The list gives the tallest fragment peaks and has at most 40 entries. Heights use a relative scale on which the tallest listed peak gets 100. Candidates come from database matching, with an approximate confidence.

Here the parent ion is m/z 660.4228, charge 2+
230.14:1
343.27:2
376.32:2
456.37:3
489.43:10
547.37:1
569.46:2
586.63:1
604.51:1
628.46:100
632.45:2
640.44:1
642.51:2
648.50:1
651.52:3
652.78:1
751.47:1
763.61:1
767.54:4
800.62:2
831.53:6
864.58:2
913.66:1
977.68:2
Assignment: (tmt)-LILM(ox)DLK(tmt)
Confidence: confident, 99%
Modifications: a TMT 6/10/11-plex tag on the N-terminus, oxidation on M4 and a TMT 6/10/11-plex tag on K7
Chemical formula: C55[13C]8H112N10[15N]2O15S
Calculated monoisotopic mass: 1318.8300 Da
Intensity explained: 18%
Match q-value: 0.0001
Protein's organism: Homo sapiens
Neutral mass: 1318.831 Da
Residues whose order the peaks leave open: M4-D5
Annotation:
y2 489.43
b5 831.53
b2 456.37
prec-H2O²⁺ 651.52
b3 569.46
y1 376.32
b1 343.27

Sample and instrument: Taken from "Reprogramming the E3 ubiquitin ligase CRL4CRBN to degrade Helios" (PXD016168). The biological source of the sample is Homo sapiens. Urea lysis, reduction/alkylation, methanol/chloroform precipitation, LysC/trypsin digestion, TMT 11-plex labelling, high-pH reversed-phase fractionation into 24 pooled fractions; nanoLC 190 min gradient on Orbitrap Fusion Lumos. The sample: run type: fraction series; strain: Jurkat; material: cells; health: T-cell acute lymphoblastic leukemia cell line; time: 4 hours; tmt channels: vehicle (DMSO) x3, ALV1 1 µM, ALV2 1 µM; fraction: 21. Proteolytic enzyme: trypsin. The peptide ions were fragmented by CID; the mass spectrometer was Orbitrap Fusion Lumos. Fragment m/z values are accurate only to about 0.5.